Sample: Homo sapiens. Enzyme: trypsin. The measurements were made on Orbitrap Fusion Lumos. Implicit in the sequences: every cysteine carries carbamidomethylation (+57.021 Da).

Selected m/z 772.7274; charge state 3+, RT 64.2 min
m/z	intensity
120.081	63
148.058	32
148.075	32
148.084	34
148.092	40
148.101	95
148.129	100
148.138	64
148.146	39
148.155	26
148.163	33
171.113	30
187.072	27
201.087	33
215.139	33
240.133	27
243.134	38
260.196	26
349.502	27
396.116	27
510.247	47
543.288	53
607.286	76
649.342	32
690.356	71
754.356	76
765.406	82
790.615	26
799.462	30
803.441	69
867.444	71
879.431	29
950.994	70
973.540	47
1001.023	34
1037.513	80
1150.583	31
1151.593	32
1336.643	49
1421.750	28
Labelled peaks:
mz,ion
607.29,y5+
754.36,y6+ +F
867.44,y7+ +L
649.34,b6+
879.43,b8+ +TE
1150.58,b11+ +TGL
1336.64,b13+ +EG
543.29,y5-CH4SO+
690.36,y6-CH4SO+
803.44,y7-CH4SO+
973.54,y9-CH4SO+
510.25,b10-H2O++
120.08,immonium F
1151.59,b11+ isotope
Candidate sequences:
1. HQGVNITETGLEGLLFGM[Oxidation]LDR [90%]
PTMs: oxidation on M18
Formula: C100H162N28O33S
Calculated monoisotopic mass: 2315.1580 Da
Bonds covered: 7 of 20
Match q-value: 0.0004
From protein: HEAT repeat-containing protein 5B (HEATR5B, Q9P2D3)
Protein positions: 1139-1159
Observed mass: 2315.160 Da
Stretches of unproven order: H1-I6, T7-E8, T9-L11, E12-G13, G17-R21